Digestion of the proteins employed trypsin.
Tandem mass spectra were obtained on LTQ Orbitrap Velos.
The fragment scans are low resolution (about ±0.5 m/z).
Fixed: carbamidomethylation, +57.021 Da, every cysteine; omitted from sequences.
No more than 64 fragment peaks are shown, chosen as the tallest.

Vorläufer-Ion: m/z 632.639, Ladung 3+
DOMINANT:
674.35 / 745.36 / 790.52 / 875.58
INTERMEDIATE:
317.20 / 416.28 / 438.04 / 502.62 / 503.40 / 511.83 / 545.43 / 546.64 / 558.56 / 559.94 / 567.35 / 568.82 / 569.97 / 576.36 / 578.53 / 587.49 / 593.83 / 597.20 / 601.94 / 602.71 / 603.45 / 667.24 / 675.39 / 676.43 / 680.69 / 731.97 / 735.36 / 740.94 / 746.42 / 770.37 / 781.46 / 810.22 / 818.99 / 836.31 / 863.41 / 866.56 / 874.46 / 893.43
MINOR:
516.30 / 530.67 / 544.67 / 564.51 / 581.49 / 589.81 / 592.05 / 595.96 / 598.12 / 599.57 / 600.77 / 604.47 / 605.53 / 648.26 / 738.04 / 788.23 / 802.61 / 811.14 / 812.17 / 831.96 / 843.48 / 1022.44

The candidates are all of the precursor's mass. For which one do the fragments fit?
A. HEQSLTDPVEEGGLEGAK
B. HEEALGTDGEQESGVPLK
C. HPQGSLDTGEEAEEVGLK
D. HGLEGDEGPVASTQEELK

Answer: C
b and y ion matches: 5 for A, 5 for B, 21 for C and 4 for D.

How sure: 99%
Fragment annotation: 317.20 y3 +GLK; 416.28 y4 +V; 545.43 y5 +E; 674.35 y6 +E; 745.36 y7 +A; 874.46 y8 +E; 530.67 y10^2+ +GE; 581.49 y11^2+ +T; 735.36 b7; 836.31 b8 +T; 893.43 b9 +G; 1022.44 b10 +E; 511.83 b10^2+; 576.36 b11^2+ +E; 676.43 b13^2+ +AE; 740.94 b14^2+ +E; 790.52 b15^2+ +V; 818.99 b16^2+ +G; 875.58 b17^2+ +L; 567.35 b11-H2O^2+; 602.71 b12-H2O^2+; 667.24 b13-H2O^2+; 731.97 b14-H2O^2+; 781.46 b15-H2O^2+; 866.56 b17-H2O^2+; 502.62 y9^2+ or b10-H2O^2+; 675.39 y6 13C; 746.42 y7 13C